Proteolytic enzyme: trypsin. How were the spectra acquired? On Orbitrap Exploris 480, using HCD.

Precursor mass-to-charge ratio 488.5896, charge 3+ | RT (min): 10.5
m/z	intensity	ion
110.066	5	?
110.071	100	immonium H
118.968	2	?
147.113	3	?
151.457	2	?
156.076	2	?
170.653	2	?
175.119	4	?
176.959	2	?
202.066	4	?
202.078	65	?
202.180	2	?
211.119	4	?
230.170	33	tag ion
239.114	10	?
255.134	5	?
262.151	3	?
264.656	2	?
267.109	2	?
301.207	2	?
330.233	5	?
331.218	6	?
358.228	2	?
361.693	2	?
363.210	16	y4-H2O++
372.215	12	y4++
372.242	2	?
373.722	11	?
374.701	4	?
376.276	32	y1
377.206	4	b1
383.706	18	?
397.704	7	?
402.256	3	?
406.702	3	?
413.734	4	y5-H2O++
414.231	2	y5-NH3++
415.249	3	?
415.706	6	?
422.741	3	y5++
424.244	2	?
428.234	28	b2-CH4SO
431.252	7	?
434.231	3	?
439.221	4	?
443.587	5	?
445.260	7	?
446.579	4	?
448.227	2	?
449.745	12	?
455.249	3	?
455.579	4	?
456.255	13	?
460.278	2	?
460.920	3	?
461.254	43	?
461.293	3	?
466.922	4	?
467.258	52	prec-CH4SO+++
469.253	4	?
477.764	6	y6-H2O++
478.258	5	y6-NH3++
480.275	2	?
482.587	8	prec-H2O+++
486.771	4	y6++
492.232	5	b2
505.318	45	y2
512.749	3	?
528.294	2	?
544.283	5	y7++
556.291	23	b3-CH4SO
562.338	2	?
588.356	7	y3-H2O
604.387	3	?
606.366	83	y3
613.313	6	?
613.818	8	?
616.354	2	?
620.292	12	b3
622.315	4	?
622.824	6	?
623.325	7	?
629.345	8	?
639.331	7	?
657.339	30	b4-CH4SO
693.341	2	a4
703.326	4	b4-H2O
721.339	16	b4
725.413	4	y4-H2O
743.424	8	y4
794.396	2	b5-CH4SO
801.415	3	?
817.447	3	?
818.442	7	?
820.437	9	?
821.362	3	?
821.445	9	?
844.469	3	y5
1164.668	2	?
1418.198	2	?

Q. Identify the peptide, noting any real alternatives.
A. (+229.16)-M(+15.99)N(+0.98)QTHTEK(+229.16)
Reliability: 0.99

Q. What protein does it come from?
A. Pyridoxamine 5'-phosphate oxidase (EU348_03595, A0A411DJ08, Chryseobacterium indologenes), residues 1 to 8.